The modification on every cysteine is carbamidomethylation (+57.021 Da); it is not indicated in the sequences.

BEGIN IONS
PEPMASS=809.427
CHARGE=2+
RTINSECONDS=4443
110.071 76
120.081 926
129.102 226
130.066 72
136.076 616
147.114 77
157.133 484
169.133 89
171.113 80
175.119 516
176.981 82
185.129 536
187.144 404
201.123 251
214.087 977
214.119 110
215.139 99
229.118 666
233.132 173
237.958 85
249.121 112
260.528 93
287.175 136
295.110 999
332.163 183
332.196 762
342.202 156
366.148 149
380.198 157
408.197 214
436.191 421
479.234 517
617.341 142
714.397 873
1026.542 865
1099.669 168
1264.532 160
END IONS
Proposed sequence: AIFM(+15.99)IPTNPPPTFR - 0.99
Modifications: oxidation on M4
Calculated mass: 1616.8385 Da
Bonds covered: 7 of 13
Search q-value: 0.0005
Observed mass: 1616.839 Da
Order not shown by the fragments: A1-I2, P6-N8, P10-F13
Ion assignments:
y1+: 175.119
y5+: 617.341
y6+: 714.397
y9+: 1026.542
b2+: 185.129
b3+: 332.196
b4+: 479.234
a2+: 157.133
internal TF: 249.121
internal FM(+15.99): 295.110
internal IFM(+15.99): 408.197
F immonium: 120.081

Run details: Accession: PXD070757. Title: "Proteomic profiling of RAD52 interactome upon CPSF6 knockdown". Sample organism: Homo sapiens. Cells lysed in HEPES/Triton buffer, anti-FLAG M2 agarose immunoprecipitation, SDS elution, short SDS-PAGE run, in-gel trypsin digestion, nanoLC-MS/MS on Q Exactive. Sample conditions: strain: HEK293T; material: cells; genotype: control shRNA; extract: anti-FLAG immunoprecipitation. Cleaved with trypsin. Acquisition details: instrument Q Exactive, fragmentation HCD.